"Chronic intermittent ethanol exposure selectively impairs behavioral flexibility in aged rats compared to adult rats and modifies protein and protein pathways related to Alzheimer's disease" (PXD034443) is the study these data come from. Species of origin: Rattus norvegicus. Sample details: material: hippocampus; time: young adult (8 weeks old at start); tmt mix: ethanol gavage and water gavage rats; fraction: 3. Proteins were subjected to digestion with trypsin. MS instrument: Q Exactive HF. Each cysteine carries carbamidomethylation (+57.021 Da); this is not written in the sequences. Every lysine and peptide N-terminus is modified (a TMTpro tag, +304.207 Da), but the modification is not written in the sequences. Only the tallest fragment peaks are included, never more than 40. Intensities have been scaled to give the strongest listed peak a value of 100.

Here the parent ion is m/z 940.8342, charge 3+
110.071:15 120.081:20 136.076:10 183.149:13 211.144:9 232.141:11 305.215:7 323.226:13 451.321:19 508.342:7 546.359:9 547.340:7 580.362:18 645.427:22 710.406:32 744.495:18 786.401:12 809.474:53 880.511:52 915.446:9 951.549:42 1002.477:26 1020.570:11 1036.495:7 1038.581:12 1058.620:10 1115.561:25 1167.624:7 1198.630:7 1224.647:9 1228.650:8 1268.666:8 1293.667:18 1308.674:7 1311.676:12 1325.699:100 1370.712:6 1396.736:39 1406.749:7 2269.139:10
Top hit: ELYVAASEGSIAPILSEAQAHFGR
Match confidence: very high, 99%
Modifications: only the fixed ones
Formula: C120[13C]7H199N31[15N]2O39
Calculated monoisotopic mass: 2819.4778 Da
Share of listed intensity explained: 79%
Bonds covered: 17 of 23
What each peak is: 110.07 -> Imm-H; 120.08 -> Imm-F; 136.08 -> Imm-Y; 183.15 -> int PI-CO; 211.14 -> int PI; 232.14 -> y2; 305.22 -> intact tag; 547.34 -> b2; 710.41 -> b3; 786.40 -> y7; 809.47 -> b4; 880.51 -> b5; 915.45 -> y8; 951.55 -> b6; 1002.48 -> y9; 1020.57 -> b7-H2O; 1038.58 -> b7; 1115.56 -> y10; 1167.62 -> b8; 1224.65 -> b9; 1228.65 -> y11; 1293.67 -> b10-H2O; 1308.67 -> y12-NH3; 1311.68 -> b10; 1325.70 -> y12; 1396.74 -> y13; 1406.75 -> b11-H2O